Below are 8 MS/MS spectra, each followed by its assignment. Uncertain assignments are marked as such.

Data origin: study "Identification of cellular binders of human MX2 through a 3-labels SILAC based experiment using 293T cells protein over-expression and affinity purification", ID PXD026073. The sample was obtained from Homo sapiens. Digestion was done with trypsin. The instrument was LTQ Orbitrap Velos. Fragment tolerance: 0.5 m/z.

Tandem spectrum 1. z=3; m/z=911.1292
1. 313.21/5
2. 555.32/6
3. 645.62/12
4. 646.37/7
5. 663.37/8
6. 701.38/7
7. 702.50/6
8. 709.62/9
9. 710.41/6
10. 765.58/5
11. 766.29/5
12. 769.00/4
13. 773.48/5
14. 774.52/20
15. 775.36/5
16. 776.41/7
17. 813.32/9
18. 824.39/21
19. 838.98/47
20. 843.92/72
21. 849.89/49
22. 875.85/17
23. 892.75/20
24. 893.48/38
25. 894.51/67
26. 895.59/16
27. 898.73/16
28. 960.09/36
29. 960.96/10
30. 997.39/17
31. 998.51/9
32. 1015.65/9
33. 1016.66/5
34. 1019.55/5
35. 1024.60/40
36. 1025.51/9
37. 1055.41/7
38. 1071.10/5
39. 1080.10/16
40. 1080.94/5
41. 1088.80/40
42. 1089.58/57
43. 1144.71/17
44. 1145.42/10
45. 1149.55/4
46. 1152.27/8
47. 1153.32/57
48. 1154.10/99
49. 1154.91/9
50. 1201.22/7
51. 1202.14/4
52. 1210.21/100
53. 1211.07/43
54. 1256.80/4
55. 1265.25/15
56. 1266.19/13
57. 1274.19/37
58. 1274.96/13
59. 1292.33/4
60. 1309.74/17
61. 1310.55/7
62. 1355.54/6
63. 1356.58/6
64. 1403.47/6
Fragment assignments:
663.37: y5+
776.41: y6+
774.52: y13++
838.98: y14++
960.09: y16++
1024.60: y17++
1088.80: y18++
1153.32: y19++
1210.21: y20++
1274.19: y21++
849.89: y21+++
1309.74: y22++
313.21: b3+
555.32: b5+
813.32: b7+
1055.41: b9+
1149.55: b20++
765.58: y13-H2O++
1015.65: y17-H2O++
1080.10: y18-H2O++
1144.71: y19-H2O++
1201.22: y20-H2O++
1265.25: y21-H2O++
645.62: y11++ or y5-H2O+
Putative IDs:
* IAQLEEELEEEQGNTELINDR(+10.01)LK(+8.01) - high
Calculated mass: 2730.3679 Da
Error: -0.8 ppm
Bonds covered: 12 of 22
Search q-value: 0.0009

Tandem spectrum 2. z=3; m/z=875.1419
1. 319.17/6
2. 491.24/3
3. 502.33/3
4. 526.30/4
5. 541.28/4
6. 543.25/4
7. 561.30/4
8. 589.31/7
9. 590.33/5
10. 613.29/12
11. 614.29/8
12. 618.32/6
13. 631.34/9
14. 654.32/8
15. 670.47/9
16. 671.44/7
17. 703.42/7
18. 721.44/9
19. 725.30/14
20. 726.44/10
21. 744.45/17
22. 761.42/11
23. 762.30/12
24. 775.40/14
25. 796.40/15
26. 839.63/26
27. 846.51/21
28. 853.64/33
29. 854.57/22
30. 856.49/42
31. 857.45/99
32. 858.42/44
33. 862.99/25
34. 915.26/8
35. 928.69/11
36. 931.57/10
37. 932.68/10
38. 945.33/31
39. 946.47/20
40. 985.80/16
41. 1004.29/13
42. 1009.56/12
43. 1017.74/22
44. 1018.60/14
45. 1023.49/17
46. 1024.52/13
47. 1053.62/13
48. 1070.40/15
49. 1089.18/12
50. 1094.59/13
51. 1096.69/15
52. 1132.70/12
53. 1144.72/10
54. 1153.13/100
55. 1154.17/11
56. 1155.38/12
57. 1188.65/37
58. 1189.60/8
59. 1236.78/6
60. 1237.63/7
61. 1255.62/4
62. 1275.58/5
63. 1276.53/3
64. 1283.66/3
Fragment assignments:
526.30: y4+
654.32: y5+
725.30: y6+
796.40: y7+
1023.49: y10+
1283.66: y12+
1053.62: y21++
1089.18: y22++
1255.62: y25++
589.31: b6+
761.42: b8+
945.33: b10+
744.45: b15++
985.80: b21++
856.49: b9-H2O+
561.30: a6+
618.32: a7+
946.47: b10+ iso1
Putative IDs:
* LAYVAAGDLAPINAFIGGLAAQEVM(+15.99)K(+4.03) - high
Calculated mass: 2622.4029 Da
Error: +0.4 ppm
Bonds covered: 13 of 25
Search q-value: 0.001

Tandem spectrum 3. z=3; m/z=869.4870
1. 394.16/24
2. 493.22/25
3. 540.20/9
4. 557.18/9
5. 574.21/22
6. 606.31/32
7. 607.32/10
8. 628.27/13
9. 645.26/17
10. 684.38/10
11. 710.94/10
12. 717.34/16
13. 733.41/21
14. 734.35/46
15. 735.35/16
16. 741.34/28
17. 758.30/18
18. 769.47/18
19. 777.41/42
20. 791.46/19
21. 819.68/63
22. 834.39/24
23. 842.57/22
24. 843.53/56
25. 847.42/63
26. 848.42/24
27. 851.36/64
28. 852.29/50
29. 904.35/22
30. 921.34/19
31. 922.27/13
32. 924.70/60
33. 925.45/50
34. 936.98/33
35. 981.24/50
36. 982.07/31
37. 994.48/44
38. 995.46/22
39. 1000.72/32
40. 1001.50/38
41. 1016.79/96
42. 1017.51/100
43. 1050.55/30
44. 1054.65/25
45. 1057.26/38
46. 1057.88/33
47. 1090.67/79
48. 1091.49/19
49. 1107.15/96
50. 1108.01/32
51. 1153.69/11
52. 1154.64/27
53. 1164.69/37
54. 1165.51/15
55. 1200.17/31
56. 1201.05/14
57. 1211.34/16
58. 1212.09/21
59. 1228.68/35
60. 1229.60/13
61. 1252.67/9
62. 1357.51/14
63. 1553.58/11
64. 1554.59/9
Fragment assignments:
394.16: y4+
493.22: y5+
606.31: y6+
734.35: y7+
847.42: y8+
994.48: y9+
1357.51: y12+
1553.58: y14+
777.41: y14++
843.53: y15++
924.70: y16++
1017.51: y18++
1090.67: y19++
1154.64: y20++
1212.09: y21++
574.21: b5+
645.26: b6+
758.30: b7+
921.34: b8+
733.41: b13++
936.98: b16++
1001.50: b17++
1057.88: b18++
1107.15: b19++
1164.69: b20++
1200.17: b21++
1228.68: b22++
717.34: y7-NH3+
834.39: y15-H2O++
628.27: b6-NH3+
741.34: b7-NH3+
904.35: b8-NH3+
607.32: y6+ iso1
735.35: y7+ iso1
848.42: y8+ iso1
922.27: b8+ iso1
995.46: y9+ iso1
1554.59: y14+ iso1
Putative IDs:
* LANQFAIYK(+4.03)PVTDFFLQLVDAGK(+4.03) - high
Calculated mass: 2605.4396 Da
Error: -0.2 ppm
Bonds covered: 19 of 22
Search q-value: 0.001

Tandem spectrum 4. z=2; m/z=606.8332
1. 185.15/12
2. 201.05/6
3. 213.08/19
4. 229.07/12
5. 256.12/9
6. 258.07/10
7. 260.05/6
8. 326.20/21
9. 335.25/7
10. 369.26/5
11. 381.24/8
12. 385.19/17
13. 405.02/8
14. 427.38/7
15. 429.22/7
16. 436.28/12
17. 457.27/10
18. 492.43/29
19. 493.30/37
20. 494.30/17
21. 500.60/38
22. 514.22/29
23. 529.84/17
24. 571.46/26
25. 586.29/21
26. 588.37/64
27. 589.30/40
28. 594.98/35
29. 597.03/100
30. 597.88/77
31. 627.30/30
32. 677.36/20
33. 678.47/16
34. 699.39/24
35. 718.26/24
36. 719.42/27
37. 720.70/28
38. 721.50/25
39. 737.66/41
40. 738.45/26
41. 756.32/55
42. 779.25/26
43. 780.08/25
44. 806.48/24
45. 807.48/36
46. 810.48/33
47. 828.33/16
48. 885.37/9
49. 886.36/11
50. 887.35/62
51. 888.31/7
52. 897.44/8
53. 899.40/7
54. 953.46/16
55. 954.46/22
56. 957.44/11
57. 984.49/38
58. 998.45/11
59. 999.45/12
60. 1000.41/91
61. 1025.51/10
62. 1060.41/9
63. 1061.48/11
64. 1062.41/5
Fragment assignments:
256.12: y2+
385.19: y3+
514.22: y4+
627.30: y5+
756.32: y6+
887.35: y7+
1000.41: y8+
500.60: y8++
213.08: b2+
326.20: b3+
457.27: b4+
586.29: b5+
699.39: b6+
828.33: b7+
957.44: b8+
810.48: b7-H2O+
429.22: a4+
185.15: a2+ or y1+
888.31: y7+ iso1
Putative IDs:
* VLLMELEEAR(+10.01) - fairly high
Calculated mass: 1211.6459 Da
Error: +4.9 ppm
Bonds covered: 7 of 9
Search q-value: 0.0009

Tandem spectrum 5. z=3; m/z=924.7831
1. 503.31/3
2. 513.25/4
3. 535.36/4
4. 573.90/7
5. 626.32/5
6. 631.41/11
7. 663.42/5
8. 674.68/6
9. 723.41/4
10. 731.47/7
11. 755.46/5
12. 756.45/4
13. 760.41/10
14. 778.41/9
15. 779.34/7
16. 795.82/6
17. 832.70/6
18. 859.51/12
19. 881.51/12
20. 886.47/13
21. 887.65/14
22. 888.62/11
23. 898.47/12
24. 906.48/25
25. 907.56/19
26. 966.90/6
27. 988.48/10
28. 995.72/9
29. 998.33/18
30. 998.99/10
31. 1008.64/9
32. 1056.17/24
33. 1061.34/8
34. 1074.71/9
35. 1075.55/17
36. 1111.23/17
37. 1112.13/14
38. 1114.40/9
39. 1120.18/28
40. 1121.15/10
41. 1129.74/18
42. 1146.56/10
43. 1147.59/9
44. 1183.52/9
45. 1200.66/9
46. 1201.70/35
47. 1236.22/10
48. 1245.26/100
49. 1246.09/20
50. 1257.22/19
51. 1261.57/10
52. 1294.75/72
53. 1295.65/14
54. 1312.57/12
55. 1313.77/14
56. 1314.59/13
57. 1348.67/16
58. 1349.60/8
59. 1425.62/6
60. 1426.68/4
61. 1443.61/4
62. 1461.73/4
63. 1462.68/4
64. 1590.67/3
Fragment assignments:
886.47: y15++
626.32: b6+
755.46: b7+
1114.40: b10+
1443.61: b13+
1008.64: b18++
1312.57: y11-NH3+
1425.62: b13-H2O+
1426.68: b13-H2O+ iso1
Putative IDs:
* AAEQILEDMITIDVENVMEDIC(+57.02)SK(+6.02) - low
* EDLPRC(+57.02)TSESHLSC(+57.02)LKQDILNEK - very low

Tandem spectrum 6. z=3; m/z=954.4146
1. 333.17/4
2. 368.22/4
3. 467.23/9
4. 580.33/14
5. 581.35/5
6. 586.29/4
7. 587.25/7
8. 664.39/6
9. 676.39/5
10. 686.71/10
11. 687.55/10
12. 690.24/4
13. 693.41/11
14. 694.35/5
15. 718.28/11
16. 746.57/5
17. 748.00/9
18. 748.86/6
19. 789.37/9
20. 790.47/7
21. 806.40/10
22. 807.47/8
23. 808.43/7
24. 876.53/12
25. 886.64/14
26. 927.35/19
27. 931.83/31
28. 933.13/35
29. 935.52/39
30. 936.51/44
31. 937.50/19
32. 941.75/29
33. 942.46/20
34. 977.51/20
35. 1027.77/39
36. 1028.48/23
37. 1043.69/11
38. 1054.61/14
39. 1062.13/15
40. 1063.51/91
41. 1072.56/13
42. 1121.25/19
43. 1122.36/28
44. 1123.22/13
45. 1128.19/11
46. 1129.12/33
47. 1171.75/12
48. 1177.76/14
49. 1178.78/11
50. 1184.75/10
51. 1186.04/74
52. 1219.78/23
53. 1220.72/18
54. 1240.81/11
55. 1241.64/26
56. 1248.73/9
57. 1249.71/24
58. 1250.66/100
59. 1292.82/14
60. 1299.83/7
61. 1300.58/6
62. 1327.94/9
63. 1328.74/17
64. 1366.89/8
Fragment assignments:
876.53: y7+
746.57: y12++
941.75: y15++
977.51: y16++
1027.77: y17++
1063.51: y18++
1129.12: y19++
1186.04: y20++
1250.66: y21++
1328.74: y23++
935.52: y24+++
368.22: b7++
806.40: b8+
1171.75: b21++
933.13: y15-H2O++
1054.61: y18-H2O++
1241.64: y21-H2O++
586.29: b6-H2O+
587.25: b6-NH3+
718.28: b7-NH3+
789.37: b8-NH3+
676.39: b13-H2O++
333.17: a4+
Putative IDs:
* GFGVENMATAM(+15.99)DEDLEEELDEKDEK via the M+1 peak - fairly high
Calculated mass: 2859.1950 Da
Bonds covered: 12 of 24
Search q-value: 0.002

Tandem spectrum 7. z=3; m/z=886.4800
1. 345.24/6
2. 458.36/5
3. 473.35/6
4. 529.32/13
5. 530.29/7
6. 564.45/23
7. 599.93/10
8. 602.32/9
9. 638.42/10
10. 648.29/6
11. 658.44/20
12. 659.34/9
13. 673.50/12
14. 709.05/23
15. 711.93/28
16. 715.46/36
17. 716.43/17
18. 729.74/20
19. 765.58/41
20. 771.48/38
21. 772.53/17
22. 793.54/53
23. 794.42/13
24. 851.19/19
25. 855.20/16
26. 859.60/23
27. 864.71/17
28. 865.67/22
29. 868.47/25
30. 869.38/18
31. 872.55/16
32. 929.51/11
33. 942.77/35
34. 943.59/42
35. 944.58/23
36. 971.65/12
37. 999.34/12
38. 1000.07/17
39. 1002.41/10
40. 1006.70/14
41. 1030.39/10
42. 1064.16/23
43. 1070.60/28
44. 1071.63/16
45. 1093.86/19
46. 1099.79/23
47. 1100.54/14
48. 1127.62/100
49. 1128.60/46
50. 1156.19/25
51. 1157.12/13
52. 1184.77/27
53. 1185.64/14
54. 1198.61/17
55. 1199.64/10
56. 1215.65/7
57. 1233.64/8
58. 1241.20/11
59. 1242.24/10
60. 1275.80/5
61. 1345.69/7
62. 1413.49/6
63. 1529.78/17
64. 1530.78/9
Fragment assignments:
473.35: y4+
602.32: y5+
715.46: y6+
929.51: y8+
1030.39: y9+
1127.62: y10+
564.45: y10++
1198.61: y11+
599.93: y11++
648.29: b5+
1345.69: b11+
673.50: b11++
729.74: b12++
1529.78: b13+
765.58: b13++
864.71: b15++
1184.77: b21++
1100.54: b9-H2O+
971.65: b17++ or b8-H2O+
716.43: y6+ iso1
1128.60: y10+ iso1
1199.64: y11+ iso1
1530.78: b13+ iso1
Putative IDs:
* KGYWIILDELNLAPTDVLEALNR via the M+1 peak - fairly high
* KGYWIILDELN(+0.98)LAPTDVLEALNR - very low
Calculated mass: 2655.4272 Da
Bonds covered: 10 of 22
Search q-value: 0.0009

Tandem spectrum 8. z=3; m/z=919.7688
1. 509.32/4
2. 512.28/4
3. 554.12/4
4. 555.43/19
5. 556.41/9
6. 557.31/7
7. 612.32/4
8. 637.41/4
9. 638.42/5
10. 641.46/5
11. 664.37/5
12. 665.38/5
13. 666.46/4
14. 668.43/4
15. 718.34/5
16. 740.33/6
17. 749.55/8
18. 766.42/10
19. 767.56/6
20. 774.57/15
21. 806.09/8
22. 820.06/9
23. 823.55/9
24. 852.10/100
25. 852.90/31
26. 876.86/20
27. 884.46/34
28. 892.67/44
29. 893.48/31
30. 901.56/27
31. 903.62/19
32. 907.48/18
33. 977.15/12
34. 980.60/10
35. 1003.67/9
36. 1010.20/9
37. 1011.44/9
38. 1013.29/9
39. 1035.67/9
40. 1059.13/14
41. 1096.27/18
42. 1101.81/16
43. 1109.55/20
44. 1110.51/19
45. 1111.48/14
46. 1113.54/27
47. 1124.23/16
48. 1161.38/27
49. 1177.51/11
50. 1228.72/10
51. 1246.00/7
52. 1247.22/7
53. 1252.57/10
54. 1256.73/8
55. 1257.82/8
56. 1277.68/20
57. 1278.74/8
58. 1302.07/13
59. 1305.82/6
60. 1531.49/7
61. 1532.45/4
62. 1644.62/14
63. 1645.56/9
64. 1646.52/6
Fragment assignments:
512.28: y4+
641.46: y5+
740.33: y6+
1113.54: y9+
1101.81: y18++
1531.49: b13+
766.42: b13++
1644.62: b14+
1059.13: b18++
1302.07: b22++
1532.45: b13+ iso1
1645.56: b14+ iso1
Putative IDs:
* SQEPLPDDDEEFELPEFVEPFLK(+8.01) - fairly high
Calculated mass: 2756.2836 Da
Error: +0.3 ppm
Bonds covered: 7 of 22
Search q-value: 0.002